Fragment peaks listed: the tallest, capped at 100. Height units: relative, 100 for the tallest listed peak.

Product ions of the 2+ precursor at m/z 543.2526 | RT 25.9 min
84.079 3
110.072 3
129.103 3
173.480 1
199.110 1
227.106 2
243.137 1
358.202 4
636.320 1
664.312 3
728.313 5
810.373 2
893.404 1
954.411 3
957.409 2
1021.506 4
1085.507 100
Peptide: KM[Oxidation]DAEHPEL (confidence 90%)
Molecular formula: C45H72N12O17S
Theoretical neutral mass: 1084.4859 Da
Matched intensity: 88%
Bonds covered: 4 of 8
Protein: Secernin-1 (SCRN1, Q12765)
Location: 196-204
Measured neutral mass: 1084.491 Da
Residues the ladder does not order: D3-H6, P7-E8
Assigned peaks:
mz,ion
358.20,y3 +PEL
810.37,y7
957.41,y8 +M[Oxidation]
728.31,b6
954.41,b8 +PE
243.14,y2-H2O
664.31,b6-CH4SO
1085.51,prec
110.07,imm(H)

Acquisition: Organism of origin: Homo sapiens. HLA-I complexes from SK-N-MC/HLA-A*02:01 cells were immunoprecipitated (bb7.2 then w6/32) and acid-eluted. Peptides were fractionated on monolithic C18 RP-HPLC into pools, then analysed label-free on an Orbitrap Fusion. Sample details: run type: fraction series; strain: SK-N-MC expressing HLA-A*02:01; material: cells; health: Ewing sarcoma; treatment: untreated; extract: HLA class I peptides (bb7.2 immunoprecipitation); fraction: 5. Which protease was used? None; the peptides were measured undigested. Instrument: Orbitrap Fusion.